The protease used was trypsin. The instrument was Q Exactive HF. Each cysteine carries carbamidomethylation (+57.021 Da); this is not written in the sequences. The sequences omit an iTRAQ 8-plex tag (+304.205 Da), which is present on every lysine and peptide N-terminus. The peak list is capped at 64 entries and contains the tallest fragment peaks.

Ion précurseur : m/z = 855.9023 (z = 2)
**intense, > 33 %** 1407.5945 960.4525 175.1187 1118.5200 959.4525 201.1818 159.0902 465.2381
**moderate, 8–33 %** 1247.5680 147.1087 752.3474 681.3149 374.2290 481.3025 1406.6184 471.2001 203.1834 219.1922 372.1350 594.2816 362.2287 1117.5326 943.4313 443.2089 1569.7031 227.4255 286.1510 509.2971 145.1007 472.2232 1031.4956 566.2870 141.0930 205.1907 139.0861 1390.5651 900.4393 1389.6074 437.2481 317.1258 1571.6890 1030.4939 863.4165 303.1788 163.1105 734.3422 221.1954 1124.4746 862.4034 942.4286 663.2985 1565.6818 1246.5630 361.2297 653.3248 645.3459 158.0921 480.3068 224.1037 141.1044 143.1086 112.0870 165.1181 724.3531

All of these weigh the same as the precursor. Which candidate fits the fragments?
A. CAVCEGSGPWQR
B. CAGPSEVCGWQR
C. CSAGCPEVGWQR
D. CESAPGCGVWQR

CESAPGCGVWQR, labeled D. Matched b and y ion counts: 4 for A, 5 for B, 5 for C and 12 for D.

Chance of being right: 99%
Annotated peaks: 112.0870 -> imm(R-NH3), 158.0921 -> y1-NH3, 159.0902 -> imm(W), 175.1187 -> y1, 286.1510 -> y2-NH3, 303.1788 -> y2, 317.1258 -> int CGV, 372.1350 -> int PGCG, 437.2481 -> a1, 465.2381 -> b1, 471.2001 -> int PGCGV, 472.2232 -> y3-NH3, 566.2870 -> a2, 594.2816 -> b2, 645.3459 -> y5, 653.3248 -> a3, 663.2985 -> b3-H2O, 681.3149 -> b3, 734.3422 -> b4-H2O, 752.3474 -> b4, 862.4034 -> y7, 942.4286 -> y8-NH3, 959.4525 -> y8, 1030.4939 -> y9, 1117.5326 -> y10, 1246.5630 -> y11